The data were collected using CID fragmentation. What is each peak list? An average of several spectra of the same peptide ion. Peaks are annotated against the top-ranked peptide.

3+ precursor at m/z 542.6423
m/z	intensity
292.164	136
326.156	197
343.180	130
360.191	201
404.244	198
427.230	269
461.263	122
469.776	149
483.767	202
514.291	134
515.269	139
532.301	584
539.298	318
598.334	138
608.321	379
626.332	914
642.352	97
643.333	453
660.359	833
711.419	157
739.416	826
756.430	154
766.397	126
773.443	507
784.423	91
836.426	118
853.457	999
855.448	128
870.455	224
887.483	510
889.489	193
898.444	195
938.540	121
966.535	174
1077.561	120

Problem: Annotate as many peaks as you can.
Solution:
| m/z | ion |
|---|---|
| 404.244 | y4 |
| 532.301 | y5 |
| 660.359 | y6 |
| 773.443 | y7 |
| 887.483 | y8 |
| 642.352 | y12^2 |
| 343.180 | b2 |
| 539.298 | b4 |
| 626.332 | b5 |
| 739.416 | b6 |
| 853.457 | b7 |
| 427.230 | b7^2 |
| 966.535 | b8 |
| 483.767 | b8^2 |
| 514.291 | y5-H2O |
| 515.269 | y5-NH3 |
| 643.333 | y6-NH3 |
| 870.455 | y8-NH3 |
| 326.156 | b2-NH3 |
| 608.321 | b5-H2O |
| 836.426 | b7-NH3 |
| 1077.561 | b9-NH3 |
| 598.334 | a5 |
| 711.419 | a6 |
| 938.540 | a8 |

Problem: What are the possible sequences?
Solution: WRPVSLNLQQIGSK [almost certain]

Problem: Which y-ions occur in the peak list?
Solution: y4, y5, y6, y7, y8 and y12.